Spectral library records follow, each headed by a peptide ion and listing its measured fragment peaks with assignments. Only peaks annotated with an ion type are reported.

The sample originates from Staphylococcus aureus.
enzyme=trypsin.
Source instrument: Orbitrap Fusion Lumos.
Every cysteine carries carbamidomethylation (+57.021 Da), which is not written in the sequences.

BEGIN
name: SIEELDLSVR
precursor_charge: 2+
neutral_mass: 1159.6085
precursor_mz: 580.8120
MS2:
173.128 | 48 = a2+
175.118 | 4 = y1+
201.123 | 12 = b2+
361.218 | 11 = y3+
474.304 | 20 = y4+
589.332 | 13 = y5+
702.419 | 20 = y6+
831.458 | 27 = y7+
960.501 | 100 = y8+
END
ID confidence: firm